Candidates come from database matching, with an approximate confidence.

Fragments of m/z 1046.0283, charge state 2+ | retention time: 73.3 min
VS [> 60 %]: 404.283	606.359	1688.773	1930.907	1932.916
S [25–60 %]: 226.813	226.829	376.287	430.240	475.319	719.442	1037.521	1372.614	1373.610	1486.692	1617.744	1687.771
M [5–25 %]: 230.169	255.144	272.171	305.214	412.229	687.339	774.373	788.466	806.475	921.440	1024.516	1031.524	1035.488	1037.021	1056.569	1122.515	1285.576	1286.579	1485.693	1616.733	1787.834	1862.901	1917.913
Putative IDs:
1. (tmtpro)-VAMLSYSNFSGAEGTPR	0.99
PTMs: a TMTpro tag on the N-terminus | Molecular formula: C85[13C]7H144N22[15N]2O29S | Monoisotopic mass: 2090.0427 Da | Share of listed intensity explained: 58% | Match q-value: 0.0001 | Protein's organism: Bdellovibrio bacteriovorus | Precursor neutral mass: 2090.042 Da | Residues whose order the peaks leave open: G11-E13, G14-T15, P16-R17
Peak identities:
  255.144 y2-NH3
  272.171 y2
  305.214 intact tag
  376.287 a1
  404.283 b1
  412.229 y4-H2O
  430.240 y4
  475.319 b2
  606.359 b3
  687.339 y7
  719.442 b4
  774.373 y8
  788.466 b5-H2O
  806.475 b5
  921.440 y9
  1035.488 y10
  1037.021 parent-H2O²⁺
  1037.521 parent-NH3²⁺
  1056.569 b7
  1122.515 y11
  1285.576 y12
  1286.579 y12 13C
  1372.614 y13
  1485.693 y14
  1616.733 y15
  1687.771 y16

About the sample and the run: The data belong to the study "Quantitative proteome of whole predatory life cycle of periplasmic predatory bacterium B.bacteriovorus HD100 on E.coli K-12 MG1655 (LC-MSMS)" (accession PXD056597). Source species: Bdellovibrio bacteriovorus HD100. Sample details: strain: HD100 and K-12 MG1655; material: cell pellet; genotype: wild type; medium: Ca/HEPES buffer. The enzyme used for digestion was trypsin. The mass spectrometer was Orbitrap Fusion Lumos.